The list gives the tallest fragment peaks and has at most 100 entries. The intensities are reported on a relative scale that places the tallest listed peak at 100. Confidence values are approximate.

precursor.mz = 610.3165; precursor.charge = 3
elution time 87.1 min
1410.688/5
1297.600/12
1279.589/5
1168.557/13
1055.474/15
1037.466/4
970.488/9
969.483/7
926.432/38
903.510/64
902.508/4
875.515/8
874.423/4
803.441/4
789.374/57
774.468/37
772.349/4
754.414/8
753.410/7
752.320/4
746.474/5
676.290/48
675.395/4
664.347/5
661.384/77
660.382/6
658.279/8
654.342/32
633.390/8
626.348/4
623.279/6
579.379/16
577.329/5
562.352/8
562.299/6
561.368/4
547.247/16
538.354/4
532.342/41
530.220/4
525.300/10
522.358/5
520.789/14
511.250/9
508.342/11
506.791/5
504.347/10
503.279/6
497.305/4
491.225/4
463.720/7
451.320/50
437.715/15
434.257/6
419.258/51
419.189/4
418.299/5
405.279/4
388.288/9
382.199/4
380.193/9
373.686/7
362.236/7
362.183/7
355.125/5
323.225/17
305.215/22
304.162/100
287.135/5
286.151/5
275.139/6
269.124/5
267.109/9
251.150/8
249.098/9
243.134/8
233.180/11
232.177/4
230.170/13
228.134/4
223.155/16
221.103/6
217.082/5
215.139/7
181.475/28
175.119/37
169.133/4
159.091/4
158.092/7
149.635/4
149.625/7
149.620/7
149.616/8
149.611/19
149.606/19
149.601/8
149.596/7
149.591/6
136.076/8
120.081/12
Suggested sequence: [TMTpro]-NIELEHIEQDER (prob. 99%)
Formula: C71[13C]7H126N20[15N]2O28
Calculated monoisotopic mass: 1827.9287 Da
Precursor mass error: -0.6 ppm
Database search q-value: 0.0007
Precursor neutral mass: 1827.928 Da
Peptide ends: one end was not made by the enzyme
Labelled peaks:
158.092: y1-NH3
175.119: y1
215.139: internal-IE-CO
223.155: internal-HI-CO
243.134: internal-IE
249.098: internal-EH-H2O
251.150: internal-HI
267.109: internal-EH
286.151: y2-H2O
287.135: y2-NH3
304.162: y2
305.215: cleaved tag
362.183: internal-LEH-H2O
380.193: internal-LEH
419.189: y3
419.258: b1
463.720: y7++
504.347: a2
520.789: b6++
530.220: y4-NH3
532.342: b2
547.247: y4
577.329: b7++
633.390: a3
658.279: y5-H2O
661.384: b3
676.290: y5
746.474: a4
772.349: y6-NH3
774.468: b4
789.374: y6
875.515: a5
903.510: b5
926.432: y7
1037.466: y8-H2O
1055.474: y8
1168.557: y9
1279.589: y10-H2O
1297.600: y10
1410.688: y11

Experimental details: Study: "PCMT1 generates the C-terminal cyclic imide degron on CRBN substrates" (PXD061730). Species in the dataset: Homo sapiens and Mus musculus. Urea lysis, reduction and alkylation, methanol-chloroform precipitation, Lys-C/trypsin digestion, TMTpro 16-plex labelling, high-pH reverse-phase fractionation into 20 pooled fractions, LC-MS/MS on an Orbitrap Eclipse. The sample: run type: fraction series; material: hippocampus; tmt channels: wild type and Crbn knockout mice (4 each); fraction: 7. Digestion protease: trypsin. Note that the data were acquired on Orbitrap Eclipse with HCD fragmentation.